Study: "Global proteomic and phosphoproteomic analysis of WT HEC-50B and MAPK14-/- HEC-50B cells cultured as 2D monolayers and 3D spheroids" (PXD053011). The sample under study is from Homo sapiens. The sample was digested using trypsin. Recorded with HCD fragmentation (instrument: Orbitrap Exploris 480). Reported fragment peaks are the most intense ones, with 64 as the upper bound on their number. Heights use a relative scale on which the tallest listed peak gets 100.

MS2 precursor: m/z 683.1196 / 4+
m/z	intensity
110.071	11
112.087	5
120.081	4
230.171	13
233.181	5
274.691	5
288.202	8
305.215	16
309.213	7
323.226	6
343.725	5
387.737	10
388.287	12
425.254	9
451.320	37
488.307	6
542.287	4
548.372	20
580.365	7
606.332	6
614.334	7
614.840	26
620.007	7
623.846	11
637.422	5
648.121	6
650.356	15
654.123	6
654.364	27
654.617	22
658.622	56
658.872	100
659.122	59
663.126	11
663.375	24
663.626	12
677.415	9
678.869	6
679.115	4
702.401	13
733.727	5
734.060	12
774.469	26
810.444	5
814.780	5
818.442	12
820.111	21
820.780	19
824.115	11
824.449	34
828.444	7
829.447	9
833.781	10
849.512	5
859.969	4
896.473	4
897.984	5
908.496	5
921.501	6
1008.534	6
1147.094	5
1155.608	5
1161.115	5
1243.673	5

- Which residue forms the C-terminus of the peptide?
  Lysine, symbol K.

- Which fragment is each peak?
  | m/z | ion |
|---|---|
| 451.32 | y1 |
| 580.37 | y2 |
| 677.42 | y3 |
| 774.47 | y4 |
| 387.74 | y4(2+) |
| 702.40 | y9(2+) |
| 309.21 | b2(2+) |
| 542.29 | b6(2+) |
| 343.73 | b3-H3PO4(2+) |
| 614.84 | b8-H3PO4(2+) |
| 658.62 | parent-H3PO4(4+) |
| 678.87 | parent-NH3(4+) |
| 112.09 | immonium R-NH3 |
| 305.22 | intact tag |
| 658.87 | parent-H3PO4(4+) iso1 |
| 659.12 | parent-H3PO4(4+) iso2 |
| 679.12 | parent-NH3(4+) iso1 |

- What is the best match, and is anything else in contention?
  {"[TMTpro]-RRS[Phospho]LGEQDQMTLRPPEK[TMTpro]": 0.99}